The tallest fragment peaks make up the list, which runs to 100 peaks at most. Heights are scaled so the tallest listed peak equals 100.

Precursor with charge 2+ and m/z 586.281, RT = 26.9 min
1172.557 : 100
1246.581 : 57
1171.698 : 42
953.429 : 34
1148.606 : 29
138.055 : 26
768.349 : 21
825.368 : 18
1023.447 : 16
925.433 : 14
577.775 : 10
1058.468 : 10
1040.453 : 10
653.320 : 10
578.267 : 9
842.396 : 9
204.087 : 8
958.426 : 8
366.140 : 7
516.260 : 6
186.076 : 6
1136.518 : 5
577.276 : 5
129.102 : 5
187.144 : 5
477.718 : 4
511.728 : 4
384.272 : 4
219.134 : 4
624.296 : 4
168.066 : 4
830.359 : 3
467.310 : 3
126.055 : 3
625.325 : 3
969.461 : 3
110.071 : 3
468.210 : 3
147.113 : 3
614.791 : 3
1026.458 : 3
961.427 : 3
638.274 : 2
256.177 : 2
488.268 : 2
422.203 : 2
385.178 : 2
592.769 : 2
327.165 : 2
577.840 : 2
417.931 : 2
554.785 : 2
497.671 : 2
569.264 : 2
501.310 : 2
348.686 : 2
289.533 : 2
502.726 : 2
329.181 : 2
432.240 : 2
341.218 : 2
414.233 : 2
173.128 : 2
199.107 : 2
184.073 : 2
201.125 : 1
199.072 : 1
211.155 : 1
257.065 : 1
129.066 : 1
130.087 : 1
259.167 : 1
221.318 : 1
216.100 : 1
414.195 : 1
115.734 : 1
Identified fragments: 219.134 y(2), 256.177 b(2), 516.260 b(4), 653.320 b(5), 327.165 b(5)^2, 768.349 b(6), 825.368 b(7), 953.429 b(8), 1040.453 b(9), 201.125 y(2)-H2O, 329.181 y(3)-H2O, 468.210 b(8)-H2O^2, 511.728 b(9)-H2O^2, 488.268 a(4), 625.325 a(5), 925.433 a(8), 577.276 precursor-H2O^2, 110.071 immonium H
What it could be:
  RVMEHDGQSL 99%
Modifications: none | Chemical formula: C47H78N16O17S | Share of listed intensity explained: 25% | Bond coverage: 7 of 9 | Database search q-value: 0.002 | Source protein: Protein ITPRID2 (ITPRID2, P28290) | Location: 786-795 | Species: Homo sapiens | Precursor neutral mass: 1170.547 Da

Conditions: The sample derives from Homo sapiens. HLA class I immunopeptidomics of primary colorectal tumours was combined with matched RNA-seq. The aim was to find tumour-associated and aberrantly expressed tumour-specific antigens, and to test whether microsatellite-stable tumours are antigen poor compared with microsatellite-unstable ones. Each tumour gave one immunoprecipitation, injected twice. Sample conditions: material: primary tumor tissue (colon); clinical group: colorectal adenocarcinoma; extract: HLA class I peptides (W6/32 immunoprecipitation). Keep in mind that nobody digested this sample with a protease before measuring it. Spectra from Orbitrap Ascend.